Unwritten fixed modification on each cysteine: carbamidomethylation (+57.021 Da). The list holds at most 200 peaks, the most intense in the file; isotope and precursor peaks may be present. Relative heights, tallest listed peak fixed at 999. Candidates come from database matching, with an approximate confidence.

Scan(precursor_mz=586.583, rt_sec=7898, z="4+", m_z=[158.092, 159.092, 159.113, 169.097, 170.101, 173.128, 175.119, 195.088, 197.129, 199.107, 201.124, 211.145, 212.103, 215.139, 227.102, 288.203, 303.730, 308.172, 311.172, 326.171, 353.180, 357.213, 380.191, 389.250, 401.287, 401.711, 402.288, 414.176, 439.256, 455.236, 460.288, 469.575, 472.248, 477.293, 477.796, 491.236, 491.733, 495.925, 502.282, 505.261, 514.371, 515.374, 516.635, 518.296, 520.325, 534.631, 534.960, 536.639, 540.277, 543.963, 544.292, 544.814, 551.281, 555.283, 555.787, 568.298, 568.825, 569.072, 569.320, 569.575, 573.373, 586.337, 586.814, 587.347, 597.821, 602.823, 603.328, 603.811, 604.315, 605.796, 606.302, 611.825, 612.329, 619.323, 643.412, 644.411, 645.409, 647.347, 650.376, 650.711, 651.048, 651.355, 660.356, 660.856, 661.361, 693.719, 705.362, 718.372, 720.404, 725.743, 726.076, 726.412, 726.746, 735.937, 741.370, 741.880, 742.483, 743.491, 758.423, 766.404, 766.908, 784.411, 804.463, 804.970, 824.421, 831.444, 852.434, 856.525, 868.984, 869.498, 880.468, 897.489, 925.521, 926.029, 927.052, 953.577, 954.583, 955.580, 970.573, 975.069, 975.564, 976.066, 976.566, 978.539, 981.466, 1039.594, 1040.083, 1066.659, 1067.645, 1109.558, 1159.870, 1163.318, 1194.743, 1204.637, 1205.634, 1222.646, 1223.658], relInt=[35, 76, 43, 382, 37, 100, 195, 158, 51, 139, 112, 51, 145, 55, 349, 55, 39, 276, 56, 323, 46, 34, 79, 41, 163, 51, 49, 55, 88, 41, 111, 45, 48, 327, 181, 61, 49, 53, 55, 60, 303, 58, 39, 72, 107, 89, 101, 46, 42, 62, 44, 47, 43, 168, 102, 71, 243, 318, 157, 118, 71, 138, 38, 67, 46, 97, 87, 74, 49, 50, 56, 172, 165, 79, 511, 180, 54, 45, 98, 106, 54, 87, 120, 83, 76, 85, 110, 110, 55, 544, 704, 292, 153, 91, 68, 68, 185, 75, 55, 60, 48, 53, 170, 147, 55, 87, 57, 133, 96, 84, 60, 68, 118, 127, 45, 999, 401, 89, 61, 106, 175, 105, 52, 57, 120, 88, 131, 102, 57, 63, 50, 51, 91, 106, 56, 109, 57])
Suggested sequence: APPEVIEHFEKLPNVEILLR
Probability: 99%
PTMs: none
Elemental formula: C109H175N27O30
Calculated monoisotopic mass: 2342.2998 Da
Share of listed intensity explained: 63%
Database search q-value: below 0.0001
Organism: Aquifex aeolicus
Annotated peaks:
y8 953.577
y18+++ 13C 726.076
y18+++ 725.743
y5 643.412
y8 13C 954.583
b2 169.097
internal PE 227.102
y8++ 477.293
internal PEV 326.171
y19++++ 13C 569.072
y4 514.371
y18+++ 13C2 726.412
y19++++ 568.825
y1 175.119
y6 742.483
y8++ 13C 477.796
y5 13C 644.411
y16++ 13C 975.564
y13++ 804.463
y3 401.287
y19++++ 13C2 569.320
y18+++ 13C3 726.746
y13++ 13C 804.970
internal PN 212.103
internal PE-CO 199.107
y7 856.525
y15++ 13C 926.029
y19++++ 13C3 569.575
y15++ 925.521
b7-H2O 718.372
y16+++ 13C 650.711
y16++ 975.069
y16++ 13C2 976.066
y9 1066.659
y16+++ 650.376
y14++ 868.984
y10 1194.743
y12++ 735.937
y8 13C2 955.580
internal PEVI 439.256
y17++ 1039.594
internal IEH 380.191
y6 13C 743.491
internal FEKL 518.296
internal PEVIE 568.298
y4 13C 515.374
internal PNV 311.172
y2 288.203
internal EHF 414.176
y16+++ 13C2 651.048
y5 13C2 645.409
y16++ 13C3 976.566
internal LP 211.145
y3 13C 402.288
b2 13C 170.101
y1-NH3 158.092

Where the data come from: The biological material was derived from Aquifex aeolicus. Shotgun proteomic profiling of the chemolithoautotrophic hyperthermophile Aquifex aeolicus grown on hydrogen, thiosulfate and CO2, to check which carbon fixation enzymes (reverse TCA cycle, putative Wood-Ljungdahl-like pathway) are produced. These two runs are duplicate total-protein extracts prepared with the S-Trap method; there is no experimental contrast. Experimental condition: strain: VF5; material: cells; medium: SME mineral medium with H2/CO2 and thiosulfate; time: late exponential phase; extract: soluble fraction. The sample was digested using trypsin. These are HCD spectra acquired on Q Exactive.